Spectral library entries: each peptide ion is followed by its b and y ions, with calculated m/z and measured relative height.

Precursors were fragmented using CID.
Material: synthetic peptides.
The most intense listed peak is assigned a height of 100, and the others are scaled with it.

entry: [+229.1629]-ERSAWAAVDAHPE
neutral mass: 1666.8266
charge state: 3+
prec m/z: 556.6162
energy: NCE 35
#mass/charge rel_int label
227.108 1.0 y4(2+)
245.113 43.0 y2
359.213 1.0 b1
382.172 1.0 y3
430.235 1.0 b5(2+)
453.209 22.0 y4
465.753 11.0 b6(2+)
498.233 2.0 y9(2+)
501.272 4.0 b7(2+)
533.751 1.0 y10(2+)
608.320 88.0 b9(2+)
643.838 65.0 b10(2+)
712.368 100.0 b11(2+)
738.342 2.0 y7
1100.605 1.0 b8
1215.632 1.0 b9
1286.669 10.0 b10
//

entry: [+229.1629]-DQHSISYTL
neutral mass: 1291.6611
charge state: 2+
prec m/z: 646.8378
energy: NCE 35
#mass/charge rel_int label
233.150 12.5 y2
345.197 33.3 b1
349.177 41.7 b4(2+)
396.213 4.2 y3
405.719 66.7 b5(2+)
449.235 79.2 b6(2+)
473.256 12.5 b2
483.245 8.3 y4
530.767 54.2 b7(2+)
581.291 100.0 b8(2+)
596.329 8.3 y5
610.315 37.5 b3
683.361 4.2 y6
697.347 29.2 b4
810.431 95.8 b5
897.463 33.3 b6
948.479 8.3 y8
1060.526 16.7 b7
//

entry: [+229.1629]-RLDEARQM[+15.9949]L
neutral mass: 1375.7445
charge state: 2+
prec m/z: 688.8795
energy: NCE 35
#mass/charge rel_int label
485.785 8.3 b6(2+)
614.382 100.0 b3
623.332 25.0 b8(2+)
634.334 41.7 y5
743.425 33.3 b4
763.377 58.3 y6
//

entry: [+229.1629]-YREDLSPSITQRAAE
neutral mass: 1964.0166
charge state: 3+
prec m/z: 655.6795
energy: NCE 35
#mass/charge rel_int label
275.171 3.0 b2(2+)
339.692 4.0 b3(2+)
393.234 2.0 b1
397.206 100.0 b4(2+)
438.233 1.0 y8(2+)
446.236 2.0 y4
453.748 3.0 b5(2+)
486.759 9.0 y9(2+)
497.264 23.0 b6(2+)
530.275 7.0 y10(2+)
545.790 3.0 b7(2+)
549.335 1.0 b2
574.294 6.0 y5
586.817 3.0 y11(2+)
589.306 9.0 b8(2+)
645.848 12.0 b9(2+)
675.342 14.0 y6
678.377 1.0 b3
696.372 7.0 b10(2+)
760.401 4.0 b11(2+)
786.902 2.0 y14(2+)
788.426 8.0 y7
793.404 3.0 b4
838.452 1.0 b12(2+)
873.970 1.0 b13(2+)
875.458 9.0 y8
906.488 9.0 b5
909.489 2.0 b14(2+)
972.511 22.0 y9
993.520 5.0 b6
1059.543 6.0 y10
1172.627 21.0 y11
//

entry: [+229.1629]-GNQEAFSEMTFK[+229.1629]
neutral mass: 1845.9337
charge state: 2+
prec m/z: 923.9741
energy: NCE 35
#mass/charge rel_int label
287.192 3.0 b1
376.276 65.0 y1
401.235 16.0 b2
486.257 1.0 y6(2+)
523.344 43.0 y2
529.293 40.0 b3
559.791 8.0 y7(2+)
624.392 47.0 y3
658.336 100.0 b4
723.860 4.0 y10(2+)
729.373 66.0 b5
755.432 80.0 y4
780.882 7.0 y11(2+)
876.441 58.0 b6
884.475 36.0 y5
963.473 26.0 b7
971.507 88.0 y6
1092.516 71.0 b8
1118.575 79.0 y7
1189.612 85.0 y8
1223.556 44.0 b9
1318.655 40.0 y9
1324.604 36.0 b10
1446.714 18.0 y10
1471.672 40.0 b11
1560.757 9.0 y11
//

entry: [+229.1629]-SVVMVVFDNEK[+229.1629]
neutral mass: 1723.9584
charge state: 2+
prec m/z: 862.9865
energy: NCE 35
#mass/charge rel_int label
317.202 18.0 b1
376.276 24.0 y1
416.271 33.0 b2
505.318 9.0 y2
515.339 51.0 b3
619.361 100.0 y3
646.380 75.0 b4
734.388 28.0 y4
745.448 81.0 b5
844.516 59.0 b6
881.457 58.0 y5
980.525 71.0 y6
991.585 15.0 b7
1079.593 40.0 y7
1106.612 68.0 b8
1210.634 51.0 y8
1220.655 5.0 b9
1309.702 33.0 y9
1349.697 14.0 b10
1408.771 10.0 y10
//

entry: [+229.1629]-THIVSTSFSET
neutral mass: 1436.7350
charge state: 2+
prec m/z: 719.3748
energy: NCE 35
#mass/charge rel_int label
336.140 2.6 y3
384.234 3.9 b5(2+)
434.758 3.9 b6(2+)
468.277 7.9 b2
478.274 9.2 b7(2+)
483.209 2.6 y4
551.808 13.2 b8(2+)
570.241 3.9 y5
581.361 25.0 b3
595.324 32.9 b9(2+)
659.846 100.0 b10(2+)
671.288 3.9 y6
680.429 46.0 b4
758.320 7.9 y7
767.461 11.8 b5
857.389 5.3 y8
868.509 14.5 b6
955.541 11.8 b7
970.473 1.3 y9
1102.609 13.2 b8
1189.641 6.6 b9
//